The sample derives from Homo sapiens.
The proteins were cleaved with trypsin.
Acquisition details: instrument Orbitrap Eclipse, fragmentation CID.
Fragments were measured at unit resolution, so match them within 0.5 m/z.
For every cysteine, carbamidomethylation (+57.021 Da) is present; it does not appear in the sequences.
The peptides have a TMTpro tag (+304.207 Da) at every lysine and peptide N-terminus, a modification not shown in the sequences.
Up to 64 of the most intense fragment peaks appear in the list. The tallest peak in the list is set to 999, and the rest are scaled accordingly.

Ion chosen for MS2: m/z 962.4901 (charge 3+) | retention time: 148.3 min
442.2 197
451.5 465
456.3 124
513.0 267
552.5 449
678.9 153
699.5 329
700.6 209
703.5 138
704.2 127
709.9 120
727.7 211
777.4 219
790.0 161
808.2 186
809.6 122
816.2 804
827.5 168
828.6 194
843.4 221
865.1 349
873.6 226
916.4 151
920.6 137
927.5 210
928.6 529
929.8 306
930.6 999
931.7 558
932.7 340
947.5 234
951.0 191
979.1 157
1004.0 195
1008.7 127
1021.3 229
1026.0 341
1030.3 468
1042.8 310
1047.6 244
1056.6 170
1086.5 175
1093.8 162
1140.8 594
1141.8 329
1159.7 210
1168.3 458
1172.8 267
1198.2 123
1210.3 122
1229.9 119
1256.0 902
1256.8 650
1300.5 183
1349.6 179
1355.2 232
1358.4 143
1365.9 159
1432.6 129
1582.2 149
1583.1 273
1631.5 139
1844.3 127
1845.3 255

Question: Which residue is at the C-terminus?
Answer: The residue is lysine (K).

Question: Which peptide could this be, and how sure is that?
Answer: IFDYSPLDPTQDFNTQM(+15.99)TK
P(correct): 0.99

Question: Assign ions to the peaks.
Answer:
* 451.5 = y1
* 552.5 = y2
* 699.5 = y3
* 827.5 = y4
* 928.6 = y5
* 1042.8 = y6
* 816.2 = y11++
* 873.6 = y12++
* 843.4 = b4
* 930.6 = b5
* 1140.8 = b7
* 727.7 = b10++
* 1030.3 = b15++
* 809.6 = y4-H2O
* 1172.8 = y7-NH3
* 1021.3 = b15-H2O++
* 929.8 = y5 13C
* 931.7 = b5 13C
* 1141.8 = b7 13C

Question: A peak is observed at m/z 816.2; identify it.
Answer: mz=816.2; ion=y11++; description=the last 11 residues (PTQDFNTQMTK), charge 2+